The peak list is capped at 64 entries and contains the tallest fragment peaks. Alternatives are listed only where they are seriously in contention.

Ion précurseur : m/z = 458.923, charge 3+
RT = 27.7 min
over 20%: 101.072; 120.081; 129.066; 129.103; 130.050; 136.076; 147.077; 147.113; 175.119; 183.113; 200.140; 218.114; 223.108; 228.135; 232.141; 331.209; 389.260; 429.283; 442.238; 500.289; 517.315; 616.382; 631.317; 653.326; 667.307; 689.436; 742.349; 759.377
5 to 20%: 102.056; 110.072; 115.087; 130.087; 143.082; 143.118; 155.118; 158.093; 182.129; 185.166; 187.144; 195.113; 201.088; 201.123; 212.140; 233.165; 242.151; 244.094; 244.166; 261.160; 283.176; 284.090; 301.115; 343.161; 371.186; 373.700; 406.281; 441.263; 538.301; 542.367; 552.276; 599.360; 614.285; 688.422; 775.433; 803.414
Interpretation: KFIQVQD[+57.0215]QVGR
Chance of being right: 75%
Ion assignments:
imm. Q 101.072
imm. F 120.081
y1-NH3 158.093
y1 175.119
y2 232.141
y3 331.209
y6-H2O^2+ 371.186
y4-NH3 442.238
b4-NH3 500.289
b4 517.315
b5-NH3 599.360
y5-NH3 614.285
b5 616.382
y5 631.317
y6-NH3 742.349
y6 759.377

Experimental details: The sample analysed here came from Burkholderia sp. H5.7(2011). Sample conditions: strain: SRS-46; genome: SAMN08567954; material: cells; treatment: uranyl nitrate; dose: 1000 µM uranium; time: 1 day; medium: 4 M medium with 0.04% yeast extract. The enzyme used for digestion was trypsin. Data were collected on Q Exactive.